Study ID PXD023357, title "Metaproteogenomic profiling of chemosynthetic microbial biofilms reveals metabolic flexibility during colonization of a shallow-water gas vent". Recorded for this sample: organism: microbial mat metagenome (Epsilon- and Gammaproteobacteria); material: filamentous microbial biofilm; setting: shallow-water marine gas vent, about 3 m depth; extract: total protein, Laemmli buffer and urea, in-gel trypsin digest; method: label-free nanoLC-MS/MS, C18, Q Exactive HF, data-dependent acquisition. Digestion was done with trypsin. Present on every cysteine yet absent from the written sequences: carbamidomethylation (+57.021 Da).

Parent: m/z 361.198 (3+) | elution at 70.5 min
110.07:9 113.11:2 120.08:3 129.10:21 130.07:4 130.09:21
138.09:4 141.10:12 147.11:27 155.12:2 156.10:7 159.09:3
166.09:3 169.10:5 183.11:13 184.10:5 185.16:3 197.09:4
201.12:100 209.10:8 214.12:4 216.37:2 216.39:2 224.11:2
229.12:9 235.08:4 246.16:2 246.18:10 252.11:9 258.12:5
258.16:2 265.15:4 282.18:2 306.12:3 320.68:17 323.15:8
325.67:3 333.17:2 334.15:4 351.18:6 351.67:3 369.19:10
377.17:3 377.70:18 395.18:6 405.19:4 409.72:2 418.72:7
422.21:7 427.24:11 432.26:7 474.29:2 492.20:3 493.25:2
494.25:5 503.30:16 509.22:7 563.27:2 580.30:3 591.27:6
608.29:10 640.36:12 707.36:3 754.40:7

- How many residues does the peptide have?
  Length: 9 residues.

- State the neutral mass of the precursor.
  In daltons, 1080.572, from (m/z − 1.00728) × 3.

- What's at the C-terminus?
  Lysine, K.

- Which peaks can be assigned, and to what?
  imm. H 110.07
y1-H2O 129.10
y1-NH3 130.09
y1 147.11
imm. W 159.09
a2 201.12
internal HA 209.10
internal VN 214.12
internal NH-CO 224.11
b2 229.12
y2 246.18
internal NH 252.11
internal AW 258.12
y5++ 320.68
internal NHA 323.15
internal VNH 351.18
y6-NH3++ 369.19
y6++ 377.70
internal HAW 395.18
y7-NH3++ 418.72
internal VNHA 422.21
y7++ 427.24
y3 432.26
internal HAWV 494.25
y4 503.30
internal NHAW 509.22
y5 640.36
y6 754.40

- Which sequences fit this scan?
  DLVNHAWVK
Match probability: 99%
Alternatives: nothing close

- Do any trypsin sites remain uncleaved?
  Missed cleavages: none.

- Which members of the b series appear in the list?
  b2.

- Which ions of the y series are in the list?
  y1, y2, y3, y4, y5, y6 and y7.

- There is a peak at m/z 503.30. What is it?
  Assignment for m/z 503.30: y4, i.e. the last 4 residues (AWVK), charge 1+.